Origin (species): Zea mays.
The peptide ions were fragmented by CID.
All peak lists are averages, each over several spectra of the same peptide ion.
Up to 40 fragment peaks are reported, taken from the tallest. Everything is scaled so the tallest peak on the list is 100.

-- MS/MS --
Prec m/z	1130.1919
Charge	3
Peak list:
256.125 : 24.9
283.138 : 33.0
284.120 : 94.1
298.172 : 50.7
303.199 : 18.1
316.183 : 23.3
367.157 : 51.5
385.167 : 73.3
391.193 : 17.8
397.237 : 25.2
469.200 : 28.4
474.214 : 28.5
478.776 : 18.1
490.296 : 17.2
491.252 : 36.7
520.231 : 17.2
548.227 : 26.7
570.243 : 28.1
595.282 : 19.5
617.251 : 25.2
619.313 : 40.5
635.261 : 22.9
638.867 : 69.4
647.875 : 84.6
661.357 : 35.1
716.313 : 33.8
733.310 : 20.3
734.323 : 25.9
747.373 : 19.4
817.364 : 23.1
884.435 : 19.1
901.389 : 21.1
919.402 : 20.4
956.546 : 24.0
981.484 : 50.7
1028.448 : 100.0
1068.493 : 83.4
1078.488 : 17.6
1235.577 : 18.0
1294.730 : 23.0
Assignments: 303.199 y3 +VGK, 491.252 y5 +GM, 619.313 y7 +GA, 747.373 y8 +Q, 884.435 y9 +H, 981.484 y10 +P, 1028.448 y19++, 1235.577 y23++, 1068.493 y30+++, 283.138 b3 +NAP, 469.200 b5 +GE, 570.243 b6 +T, 733.310 b7 +Y, 919.402 b9 +SV, 901.389 b9-H2O, 256.125 internal PGT, 284.120 internal PGE, 298.172 internal TVP, 316.183 internal TLT, 385.167 internal PGET, 548.227 internal PGETY, 635.261 internal PGETYS
Rank 1: NAPGETYSVTLTVPGTYGFYC(cam)EPHQGAGMVGK (prob. 0.90)
Modified residues: carbamidomethylation on C21; Backbone bonds with an ion: 13 of 31; Order taken from the database: N1-A2, G4-E5, S8-V9, T10-V13, P14-E22, G26-A27, G28-M29, V30-K32